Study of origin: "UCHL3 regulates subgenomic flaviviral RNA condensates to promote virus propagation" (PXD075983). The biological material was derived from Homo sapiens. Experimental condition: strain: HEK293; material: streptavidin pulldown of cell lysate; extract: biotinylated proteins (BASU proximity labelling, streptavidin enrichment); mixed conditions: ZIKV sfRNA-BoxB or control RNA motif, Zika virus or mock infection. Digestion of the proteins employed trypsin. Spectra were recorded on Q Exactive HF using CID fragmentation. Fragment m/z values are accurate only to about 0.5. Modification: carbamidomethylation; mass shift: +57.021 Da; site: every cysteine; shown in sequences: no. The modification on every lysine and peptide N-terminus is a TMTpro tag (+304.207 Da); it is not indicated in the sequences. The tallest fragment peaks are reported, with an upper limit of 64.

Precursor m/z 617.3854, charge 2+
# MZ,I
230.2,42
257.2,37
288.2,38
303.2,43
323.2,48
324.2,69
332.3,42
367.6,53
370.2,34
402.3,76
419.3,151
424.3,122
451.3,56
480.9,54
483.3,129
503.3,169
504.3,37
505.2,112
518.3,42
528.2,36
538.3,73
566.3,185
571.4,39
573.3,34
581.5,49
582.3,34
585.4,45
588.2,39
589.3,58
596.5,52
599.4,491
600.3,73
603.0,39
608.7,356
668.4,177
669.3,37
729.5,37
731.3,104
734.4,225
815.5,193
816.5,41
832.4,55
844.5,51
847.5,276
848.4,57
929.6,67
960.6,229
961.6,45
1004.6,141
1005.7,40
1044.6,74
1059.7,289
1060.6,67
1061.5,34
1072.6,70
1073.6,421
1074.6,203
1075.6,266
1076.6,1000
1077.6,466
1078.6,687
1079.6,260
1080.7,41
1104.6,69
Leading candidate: NFPALLVR
Certainty: 99%
Not ruled out: -
Modified residues: only the fixed ones | Theoretical neutral mass: 1232.7566 Da | Precursor error: -0.3 ppm | Matched intensity: 30% | Bond coverage: 7 of 7 | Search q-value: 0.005 | Protein: RPA-related protein RADX (RADX, Q6NSI4) | Taxon: Homo sapiens | Stretches of unproven order: none
Ion assignments: 257.2 [y2-NH3], 370.2 [y3-NH3], 419.3 [b1], 483.3 [y4-NH3], 538.3 [a2], 566.3 [b2], 571.4 [y5], 608.7 [prec-H2O²⁺], 668.4 [y6], 669.3 [y6+i], 734.4 [b4], 815.5 [y7], 816.5 [y7+i], 847.5 [b5], 848.4 [b5+i], 960.6 [b6], 961.6 [b6+i], 1059.7 [b7], 1060.6 [b7+i]